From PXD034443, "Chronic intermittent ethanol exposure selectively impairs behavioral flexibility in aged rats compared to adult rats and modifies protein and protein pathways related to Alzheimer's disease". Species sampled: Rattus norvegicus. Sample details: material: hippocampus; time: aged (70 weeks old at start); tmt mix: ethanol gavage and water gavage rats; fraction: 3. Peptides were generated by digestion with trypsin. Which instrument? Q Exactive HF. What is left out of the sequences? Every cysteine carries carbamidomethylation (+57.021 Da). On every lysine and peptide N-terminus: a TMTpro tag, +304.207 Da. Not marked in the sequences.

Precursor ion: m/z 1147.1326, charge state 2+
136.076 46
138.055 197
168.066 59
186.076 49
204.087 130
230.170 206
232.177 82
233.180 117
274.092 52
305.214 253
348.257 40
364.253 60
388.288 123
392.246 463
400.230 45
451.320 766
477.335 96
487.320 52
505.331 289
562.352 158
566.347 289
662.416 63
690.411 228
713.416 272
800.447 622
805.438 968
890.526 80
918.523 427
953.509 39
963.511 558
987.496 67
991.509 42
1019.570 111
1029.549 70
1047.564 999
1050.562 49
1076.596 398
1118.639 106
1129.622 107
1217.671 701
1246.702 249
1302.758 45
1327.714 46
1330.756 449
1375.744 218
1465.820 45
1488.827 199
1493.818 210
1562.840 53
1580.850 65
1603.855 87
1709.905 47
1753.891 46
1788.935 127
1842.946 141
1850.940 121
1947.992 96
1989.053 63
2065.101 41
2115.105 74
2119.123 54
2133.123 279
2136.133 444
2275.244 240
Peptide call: SIGQDIEVALYSFDK
Reliability: confident
Monoisotopic mass: 2292.2499 Da
Error: +0.3 ppm
Intensity explained: 77%
Backbone bonds with an ion: 13 of 14
Measured neutral mass: 2292.251 Da
Peptide ends: one end was not made by the enzyme
Order not fixed by the main ion series: V8-A9
Ion assignments: 136.076: immonium Y, 305.214: whole tag, 364.253: a1, 392.246: b1, 451.320: y1, 477.335: a2, 487.320: b2-H2O, 505.331: b2, 562.352: b3, 566.347: y2, 662.416: a4, 690.411: b4, 713.416: y3, 800.447: y4, 805.438: b5, 890.526: a6, 918.523: b6, 963.511: y5, 1019.570: a7, 1029.549: b7-H2O, 1047.564: b7, 1076.596: y6, 1217.671: b9, 1246.702: y8, 1302.758: a10, 1330.756: b10, 1375.744: y9, 1465.820: a11, 1488.827: y10, 1493.818: b11, 1562.840: b12-H2O, 1580.850: b12, 1603.855: y11, 1709.905: b13-H2O, 1788.935: y13, 1842.946: b14